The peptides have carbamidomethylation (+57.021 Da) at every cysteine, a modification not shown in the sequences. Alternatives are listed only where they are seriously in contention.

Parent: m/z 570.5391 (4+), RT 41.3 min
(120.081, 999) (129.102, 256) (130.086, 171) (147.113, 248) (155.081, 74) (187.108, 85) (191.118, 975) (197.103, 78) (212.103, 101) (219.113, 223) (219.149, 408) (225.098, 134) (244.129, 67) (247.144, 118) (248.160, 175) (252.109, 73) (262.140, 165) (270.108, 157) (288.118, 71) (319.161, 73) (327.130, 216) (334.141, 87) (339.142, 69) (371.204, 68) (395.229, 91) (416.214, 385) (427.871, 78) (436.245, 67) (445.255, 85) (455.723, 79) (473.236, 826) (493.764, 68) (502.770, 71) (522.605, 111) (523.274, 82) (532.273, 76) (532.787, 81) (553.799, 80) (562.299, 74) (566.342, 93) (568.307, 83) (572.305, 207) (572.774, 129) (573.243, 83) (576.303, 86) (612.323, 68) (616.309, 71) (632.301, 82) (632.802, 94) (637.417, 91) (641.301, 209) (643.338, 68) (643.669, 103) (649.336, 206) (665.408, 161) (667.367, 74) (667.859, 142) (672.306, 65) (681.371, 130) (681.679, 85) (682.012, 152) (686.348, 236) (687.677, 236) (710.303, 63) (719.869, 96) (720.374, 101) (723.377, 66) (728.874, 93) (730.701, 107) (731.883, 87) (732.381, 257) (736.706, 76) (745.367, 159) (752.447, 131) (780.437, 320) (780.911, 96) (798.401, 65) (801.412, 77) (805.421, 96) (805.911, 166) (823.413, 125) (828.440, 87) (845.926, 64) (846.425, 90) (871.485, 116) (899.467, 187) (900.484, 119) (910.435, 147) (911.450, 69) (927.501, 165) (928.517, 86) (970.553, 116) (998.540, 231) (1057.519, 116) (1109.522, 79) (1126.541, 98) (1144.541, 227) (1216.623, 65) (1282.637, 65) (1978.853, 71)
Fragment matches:
y1 +K: 147.113
y2 +D: 262.140
y3 +G: 319.161
y4 +P: 416.214
y5 +G: 473.236
y6 +V: 572.305
y7 +N: 686.348
y8 +H: 823.413
y9 +S: 910.435
y9++: 455.723
y10 +F: 1057.519
y11 +S: 1144.541
y11++: 572.774
y12++ +H: 641.301
y12+++: 427.871
y17++: 845.926
y18+++ +R: 616.309
y19+++ +V: 649.336
y20+++ +D: 687.677
y21+++ +F: 736.706
b2 +AF: 219.113
b3 +D: 334.141
b9: 899.467
b10 +V: 998.540
b11++ +H: 568.307
b14++ +SFS: 728.874
y1-H2O: 129.102
y1-NH3: 130.086
y2-H2O: 244.129
y11-H2O: 1126.541
y12-H2O++: 632.301
b14-H2O++: 719.869
a2: 191.118
a9: 871.485
a10: 970.553
PG internal: 155.081
HS-CO internal: 197.103
PGG internal: 212.103
HS internal: 225.098
HN internal: 252.109
PGD internal: 270.108
GPGD internal: 327.130
SHN internal: 339.142
DVR internal: 371.204
imm F: 120.081
y12-H2O++ iso1: 632.802
b14-H2O++ iso1: 720.374
y17++ iso1: 846.425
Peptide call: AFDVRPGGVVHSFSHNVGPGDK - high, 99%
Modified residues: none
Calculated monoisotopic mass: 2278.1243 Da
Precursor mass error: +1.3 ppm
Share of listed intensity explained: 62%
Organism: Homo sapiens
Measured neutral mass: 2278.127 Da
Residues the ladder does not order: P6-V9

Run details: Species of origin: Homo sapiens. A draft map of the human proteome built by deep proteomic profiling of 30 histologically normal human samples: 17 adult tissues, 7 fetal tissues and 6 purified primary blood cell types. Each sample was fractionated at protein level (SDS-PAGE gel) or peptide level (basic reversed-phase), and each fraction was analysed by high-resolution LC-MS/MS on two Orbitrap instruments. The sample: clinical group: histologically normal; time: adult; material: monocytes; extract: basic reversed-phase peptide fractionation; method: basic reversed-phase fractionation, LTQ Orbitrap Elite; fraction: 22. Fragmentation was carried out by HCD.